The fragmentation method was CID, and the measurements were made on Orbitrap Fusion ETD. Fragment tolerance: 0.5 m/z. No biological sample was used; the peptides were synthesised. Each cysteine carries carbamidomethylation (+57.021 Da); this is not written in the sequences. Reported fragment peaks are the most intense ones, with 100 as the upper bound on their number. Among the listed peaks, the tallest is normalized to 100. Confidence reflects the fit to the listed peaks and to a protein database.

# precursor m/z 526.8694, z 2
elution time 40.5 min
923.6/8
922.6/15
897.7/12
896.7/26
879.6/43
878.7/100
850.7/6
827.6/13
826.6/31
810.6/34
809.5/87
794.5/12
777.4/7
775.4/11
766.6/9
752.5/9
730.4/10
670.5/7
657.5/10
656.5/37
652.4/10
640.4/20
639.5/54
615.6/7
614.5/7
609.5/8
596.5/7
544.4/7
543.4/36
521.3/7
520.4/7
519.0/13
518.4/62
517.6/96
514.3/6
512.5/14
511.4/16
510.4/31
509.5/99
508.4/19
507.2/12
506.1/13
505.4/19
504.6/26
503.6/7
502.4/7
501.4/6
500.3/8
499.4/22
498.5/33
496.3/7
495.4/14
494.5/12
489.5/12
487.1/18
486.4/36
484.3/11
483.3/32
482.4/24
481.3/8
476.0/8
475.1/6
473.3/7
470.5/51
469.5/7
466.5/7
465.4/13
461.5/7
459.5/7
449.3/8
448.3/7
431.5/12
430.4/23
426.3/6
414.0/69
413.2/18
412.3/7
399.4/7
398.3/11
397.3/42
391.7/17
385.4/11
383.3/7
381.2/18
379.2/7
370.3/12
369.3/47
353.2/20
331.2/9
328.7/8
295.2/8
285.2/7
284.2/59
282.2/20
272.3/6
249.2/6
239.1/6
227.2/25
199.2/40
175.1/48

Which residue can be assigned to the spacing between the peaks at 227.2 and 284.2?
With a residue mass of 57.0, glycine (G) matches the gap of 57.0.

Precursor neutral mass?
By the relation M = (m/z − 1.00728) × 2, M is 1051.724 Da.

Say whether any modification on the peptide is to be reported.
Negative.

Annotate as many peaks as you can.
- 175.1: y1+
- 199.2: a2+
- 227.2: b2+
- 272.3: y4++
- 284.2: b3+
- 331.2: y2+
- 385.4: y6++
- 397.3: b4+
- 398.3: b4+ isotope
- 412.3: y3-H2O+
- 414.0: y7++
- 430.4: y3+
- 470.5: y8++
- 482.4: a5+
- 517.6: parent-H2O++
- 543.4: y4+
- 544.4: y4+ isotope
- 656.5: y5+
- 657.5: y5+ isotope
- 752.5: y6-NH3+
- 826.6: y7+
- 827.6: y7+ isotope
- 878.7: b8+
- 879.6: b8+ isotope
- 922.6: y8-NH3+
- 923.6: y8-NH3+ isotope

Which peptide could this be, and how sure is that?
ILGLIIVRR
Confidence in the match: near certain, 99%

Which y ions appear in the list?
y1, y2, y3, y4, y5, y6, y7 and y8.